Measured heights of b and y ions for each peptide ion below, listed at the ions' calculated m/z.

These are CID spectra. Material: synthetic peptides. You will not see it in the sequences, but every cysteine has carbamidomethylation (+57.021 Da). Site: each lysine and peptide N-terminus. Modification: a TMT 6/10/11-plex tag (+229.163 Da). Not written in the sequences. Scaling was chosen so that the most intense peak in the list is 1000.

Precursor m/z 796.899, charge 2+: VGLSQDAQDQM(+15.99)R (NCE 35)
```
329.239 ... 110 b1
386.260 ... 460 b2
450.213 ... 420 y3
499.344 ... 130 b3
565.240 ... 30 y4
586.376 ... 50 b4
693.298 ... 30 y5
714.435 ... 80 b5
764.336 ... 470 y6
829.462 ... 1000 b6
879.362 ... 40 y7
900.499 ... 50 b7
1007.421 ... 20 y8
1028.557 ... 120 b8
1094.453 ... 80 y9
1143.584 ... 810 b9
1207.537 ... 30 y10
1264.559 ... 160 y11
1271.643 ... 40 b10
1418.678 ... 30 b11
```

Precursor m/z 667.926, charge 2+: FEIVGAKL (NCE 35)
```
377.239 ... 200 b1
415.289 ... 20 y6++
479.810 ... 10 y7++
489.360 ... 200 y2
506.281 ... 770 b2
560.397 ... 140 y3
602.379 ... 1000 b7++
617.418 ... 770 y4
619.365 ... 600 b3
716.487 ... 620 y5
718.434 ... 490 b4
775.455 ... 150 b5
829.571 ... 460 y6
846.492 ... 150 b6
958.613 ... 320 y7
```

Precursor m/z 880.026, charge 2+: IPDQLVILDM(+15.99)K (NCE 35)
```
343.254 ... 560 b1
376.276 ... 60 y1
523.311 ... 440 y2
555.334 ... 690 b3
638.338 ... 110 y3
683.393 ... 60 b4
708.902 ... 130 y10++
751.422 ... 150 y4
796.477 ... 120 b5
864.506 ... 180 y5
895.545 ... 110 b6
963.575 ... 100 y6
1008.629 ... 110 b7
1076.659 ... 50 y7
1121.713 ... 100 b8
1204.717 ... 430 y8
1236.740 ... 660 b9
1319.744 ... 20 y9
1383.776 ... 20 b10
1416.797 ... 1000 y10
```

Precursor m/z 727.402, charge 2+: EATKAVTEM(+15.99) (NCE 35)
```
359.213 ... 70 b1
396.144 ... 20 y3
430.250 ... 70 b2
444.781 ... 90 b4++
480.300 ... 190 b5++
529.834 ... 540 b6++
531.298 ... 30 b3
566.249 ... 30 y5
580.358 ... 330 b7++
644.879 ... 1000 b8++
888.555 ... 40 b4
923.507 ... 20 y6
959.593 ... 40 b5
1024.555 ... 20 y7
1058.661 ... 100 b6
1095.592 ... 40 y8
1159.709 ... 30 b7
1288.751 ... 10 b8
```

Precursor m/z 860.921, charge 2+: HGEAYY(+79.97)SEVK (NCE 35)
```
367.229 ... 470 b1
376.276 ... 890 y1
394.200 ... 10 b5++
424.251 ... 190 b2
475.344 ... 520 y2
515.715 ... 10 b6++
553.293 ... 1000 b3
559.231 ... 20 b7++
584.778 ... 20 y7++
604.387 ... 120 y3
623.753 ... 60 b8++
624.330 ... 470 b4
649.299 ... 40 y8++
673.287 ... 90 b9++
677.810 ... 20 y9++
691.419 ... 330 y4
787.394 ... 310 b5
934.448 ... 260 y5
1030.423 ... 190 b6
1097.512 ... 400 y6
1117.455 ... 60 b7
1168.549 ... 890 y7
1246.498 ... 360 b8
1297.591 ... 40 y8
1345.566 ... 440 b9
1354.613 ... 560 y9
```

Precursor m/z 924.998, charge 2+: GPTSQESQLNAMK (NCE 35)
```
287.192 ... 47 b1
376.276 ... 662 y1
384.244 ... 8 b2
485.292 ... 87 b3
507.316 ... 268 y2
510.789 ... 24 y7++
572.324 ... 126 b4
578.353 ... 252 y3
639.340 ... 16 y9++
682.856 ... 16 y10++
692.396 ... 362 y4
700.383 ... 197 b5
781.906 ... 47 y12++
805.480 ... 244 y5
829.425 ... 465 b6
916.457 ... 1000 b7
933.539 ... 102 y6
1020.571 ... 496 y7
1044.516 ... 268 b8
1149.614 ... 205 y8
1157.600 ... 260 b9
1271.643 ... 220 b10
1277.672 ... 110 y9
1342.680 ... 213 b11
1364.704 ... 142 y10
1465.752 ... 31 y11
1473.720 ... 378 b12
1562.805 ... 118 y12
```